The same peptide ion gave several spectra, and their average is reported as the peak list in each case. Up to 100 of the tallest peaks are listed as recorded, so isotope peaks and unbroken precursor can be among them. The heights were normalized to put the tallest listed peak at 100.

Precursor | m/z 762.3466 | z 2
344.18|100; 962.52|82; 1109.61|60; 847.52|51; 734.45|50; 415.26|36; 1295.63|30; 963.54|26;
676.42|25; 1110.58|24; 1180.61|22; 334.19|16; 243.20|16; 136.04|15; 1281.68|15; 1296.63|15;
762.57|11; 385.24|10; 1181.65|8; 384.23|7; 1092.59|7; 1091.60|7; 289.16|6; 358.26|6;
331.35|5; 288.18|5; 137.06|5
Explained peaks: 734.45 y7+, 847.52 y8+, 962.52 y9+, 1109.61 y10+, 1180.61 y11+, 1295.63 y12+, 344.18 b3+, 415.26 b4+, 1091.60 y10-H2O+, 1092.59 y10-NH3+, 963.54 y9+ iso1, 1110.58 y10+ iso1, 1181.65 y11+ iso1, 1296.63 y12+ iso1
Possible peptides:
1) DIDAFDLEGNTEGK [90%]
Modifications: none | Theoretical neutral mass: 1522.6787 Da | Backbone bonds with an ion: 6 of 13 | Order not shown by the fragments: D1-I2, E8-K14

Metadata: Organism: Zea mays. The fragmentation method was HCD. Fragments were measured at unit resolution, so match them within 0.5 m/z.